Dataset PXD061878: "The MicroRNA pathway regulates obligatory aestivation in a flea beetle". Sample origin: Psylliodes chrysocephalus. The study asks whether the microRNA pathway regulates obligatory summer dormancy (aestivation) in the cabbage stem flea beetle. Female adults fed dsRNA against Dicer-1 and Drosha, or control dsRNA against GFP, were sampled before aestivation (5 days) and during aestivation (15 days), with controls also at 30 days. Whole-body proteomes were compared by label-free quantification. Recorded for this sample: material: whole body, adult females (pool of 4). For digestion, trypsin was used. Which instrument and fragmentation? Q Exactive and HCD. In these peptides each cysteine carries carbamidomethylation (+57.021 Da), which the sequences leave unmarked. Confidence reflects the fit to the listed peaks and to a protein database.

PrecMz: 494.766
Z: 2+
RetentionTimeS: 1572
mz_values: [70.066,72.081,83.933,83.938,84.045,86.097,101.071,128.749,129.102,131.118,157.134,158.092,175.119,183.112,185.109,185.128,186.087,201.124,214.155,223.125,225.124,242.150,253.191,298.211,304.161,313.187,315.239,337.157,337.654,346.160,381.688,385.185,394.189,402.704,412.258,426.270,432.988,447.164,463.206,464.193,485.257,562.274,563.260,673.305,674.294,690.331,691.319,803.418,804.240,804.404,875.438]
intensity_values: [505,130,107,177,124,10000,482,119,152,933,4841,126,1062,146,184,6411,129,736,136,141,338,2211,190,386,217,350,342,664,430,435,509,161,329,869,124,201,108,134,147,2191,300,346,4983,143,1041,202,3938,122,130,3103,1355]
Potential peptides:
- LALQVCQ[Deamidated]R	99%
Modifications: deamidation on Q7 | Calculated monoisotopic mass: 987.5172 Da | Intensity explained: 86% | Cleavages seen: 7 of 7 | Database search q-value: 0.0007 | Source protein: Myosin heavy chain, muscle (PSYICH_LOCUS1747, A0A9P0CBR1) | Residues: 806-813
Annotation: 72.08 -> imm(V); 84.05 -> imm(Q-NH3); 86.10 -> imm(L/I); 101.07 -> imm(Q); 157.13 -> a2; 158.09 -> y1-NH3; 175.12 -> y1; 185.13 -> b2; 214.16 -> int LQ-CO; 242.15 -> int LQ; 298.21 -> b3; 304.16 -> y2; 313.19 -> int ALQ; 346.16 -> y5^2; 394.19 -> y6-NH3^2; 402.70 -> y6^2; 412.26 -> int ALQV; 426.27 -> b4; 447.16 -> y3-NH3; 464.19 -> y3; 563.26 -> y4; 674.29 -> y5-NH3; 691.32 -> y5; 804.40 -> y6; 875.44 -> y7